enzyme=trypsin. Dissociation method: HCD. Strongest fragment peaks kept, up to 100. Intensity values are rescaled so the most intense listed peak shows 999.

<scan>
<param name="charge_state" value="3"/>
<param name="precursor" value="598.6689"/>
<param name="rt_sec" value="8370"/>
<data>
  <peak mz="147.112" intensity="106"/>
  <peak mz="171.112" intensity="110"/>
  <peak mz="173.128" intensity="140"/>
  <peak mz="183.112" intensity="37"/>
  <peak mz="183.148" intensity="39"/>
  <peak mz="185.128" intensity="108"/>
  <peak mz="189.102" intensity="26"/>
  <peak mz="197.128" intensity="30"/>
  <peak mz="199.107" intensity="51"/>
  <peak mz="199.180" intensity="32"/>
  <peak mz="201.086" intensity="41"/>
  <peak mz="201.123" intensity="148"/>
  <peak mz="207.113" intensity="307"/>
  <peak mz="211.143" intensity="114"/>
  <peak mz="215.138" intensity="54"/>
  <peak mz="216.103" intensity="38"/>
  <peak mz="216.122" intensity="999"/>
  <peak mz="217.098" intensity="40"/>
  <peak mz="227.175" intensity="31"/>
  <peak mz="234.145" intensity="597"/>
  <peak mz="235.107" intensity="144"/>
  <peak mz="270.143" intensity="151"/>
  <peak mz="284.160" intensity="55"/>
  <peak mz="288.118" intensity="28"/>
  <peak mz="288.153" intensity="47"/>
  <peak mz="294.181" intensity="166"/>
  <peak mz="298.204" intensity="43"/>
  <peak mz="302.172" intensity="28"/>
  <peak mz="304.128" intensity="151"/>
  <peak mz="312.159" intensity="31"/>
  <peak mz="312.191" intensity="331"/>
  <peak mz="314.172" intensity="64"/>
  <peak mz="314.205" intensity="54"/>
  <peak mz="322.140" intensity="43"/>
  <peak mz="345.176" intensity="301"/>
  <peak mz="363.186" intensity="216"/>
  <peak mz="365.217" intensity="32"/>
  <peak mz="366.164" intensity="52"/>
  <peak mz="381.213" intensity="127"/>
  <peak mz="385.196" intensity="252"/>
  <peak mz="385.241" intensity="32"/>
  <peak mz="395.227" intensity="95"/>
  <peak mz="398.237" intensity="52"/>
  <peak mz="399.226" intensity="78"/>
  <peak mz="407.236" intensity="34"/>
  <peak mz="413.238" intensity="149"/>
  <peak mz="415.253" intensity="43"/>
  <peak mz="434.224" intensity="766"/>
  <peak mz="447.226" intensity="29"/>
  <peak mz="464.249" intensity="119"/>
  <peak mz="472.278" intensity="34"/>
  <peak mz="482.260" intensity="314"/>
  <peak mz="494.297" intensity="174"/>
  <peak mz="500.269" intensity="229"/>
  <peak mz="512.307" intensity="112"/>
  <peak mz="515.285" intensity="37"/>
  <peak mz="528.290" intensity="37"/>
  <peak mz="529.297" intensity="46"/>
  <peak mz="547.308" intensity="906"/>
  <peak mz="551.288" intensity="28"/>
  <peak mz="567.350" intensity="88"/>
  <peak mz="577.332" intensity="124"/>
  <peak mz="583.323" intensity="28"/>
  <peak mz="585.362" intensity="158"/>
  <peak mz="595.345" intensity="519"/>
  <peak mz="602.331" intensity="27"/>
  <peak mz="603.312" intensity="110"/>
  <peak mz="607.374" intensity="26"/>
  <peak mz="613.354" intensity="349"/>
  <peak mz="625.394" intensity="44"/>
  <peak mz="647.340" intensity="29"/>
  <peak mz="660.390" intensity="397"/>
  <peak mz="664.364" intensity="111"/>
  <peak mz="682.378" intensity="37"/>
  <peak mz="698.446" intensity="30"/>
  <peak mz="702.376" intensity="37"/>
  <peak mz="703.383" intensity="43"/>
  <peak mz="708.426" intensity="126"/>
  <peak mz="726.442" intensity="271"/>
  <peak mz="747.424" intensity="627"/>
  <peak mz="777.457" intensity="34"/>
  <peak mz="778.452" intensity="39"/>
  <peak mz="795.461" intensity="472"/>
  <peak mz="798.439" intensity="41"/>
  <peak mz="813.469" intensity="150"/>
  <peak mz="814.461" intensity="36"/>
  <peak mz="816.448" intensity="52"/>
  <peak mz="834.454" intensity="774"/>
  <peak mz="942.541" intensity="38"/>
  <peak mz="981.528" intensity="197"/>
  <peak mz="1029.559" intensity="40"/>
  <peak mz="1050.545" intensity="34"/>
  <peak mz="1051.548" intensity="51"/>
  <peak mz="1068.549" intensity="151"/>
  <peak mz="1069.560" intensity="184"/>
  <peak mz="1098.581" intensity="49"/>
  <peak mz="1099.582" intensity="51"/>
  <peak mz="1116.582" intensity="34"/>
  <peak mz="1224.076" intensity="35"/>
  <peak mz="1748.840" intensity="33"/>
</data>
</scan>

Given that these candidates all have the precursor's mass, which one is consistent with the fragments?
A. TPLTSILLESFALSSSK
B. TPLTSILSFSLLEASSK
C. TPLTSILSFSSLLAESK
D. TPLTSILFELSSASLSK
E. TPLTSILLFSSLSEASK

Option C: TPLTSILSFSSLLAESK. b and y ions that find a matching peak: 10 for A, 14 for B, 18 for C, 10 for D and 11 for E.

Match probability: 99%
Fragment annotation: 147.112 is y1, 234.145 is y2, 363.186 is y3, 434.224 is y4, 547.308 is y5, 660.390 is y6, 747.424 is y7, 834.454 is y8, 981.528 is y9, 1068.549 is y10, 798.439 is y15(2+), 199.107 is b2, 312.191 is b3, 413.238 is b4, 500.269 is b5, 613.354 is b6, 726.442 is b7, 813.469 is b8, 345.176 is y3-H2O, 529.297 is y5-H2O, 816.448 is y8-H2O, 1050.545 is y10-H2O, 682.378 is y13-H2O(2+), 294.181 is b3-H2O, 395.227 is b4-H2O, 482.260 is b5-H2O, 595.345 is b6-H2O, 708.426 is b7-H2O, 795.461 is b8-H2O, 1029.559 is b10-H2O, 1116.582 is b11-H2O, 171.112 is a2, 385.241 is a4, 472.278 is a5, 585.362 is a6, 698.446 is a7, 173.128 is internal SI-CO, 183.112 is internal SI-H2O, 183.148 is internal PL-CO, 185.128 is internal LA, 197.128 is internal LT-H2O, 199.180 is internal IL-CO, 201.086 is internal AE, 201.123 is internal SI, 207.113 is internal SF-CO, 211.143 is internal PL, 215.138 is internal LT, 217.098 is internal SF-H2O, 227.175 is internal IL, 235.107 is internal SF, 270.143 is internal SSL-H2O, 284.160 is internal LTS-H2O, 288.118 is internal AES, 288.153 is internal SSL, 302.172 is internal LTS, 304.128 is internal SFS-H2O, 314.172 is internal LAE, 314.205 is internal SIL, 322.140 is internal SFS, 399.226 is internal PLTS, 415.253 is internal LTSI, 512.307 is internal PLTSI, 625.394 is internal PLTSIL, 1069.560 is y10 M+1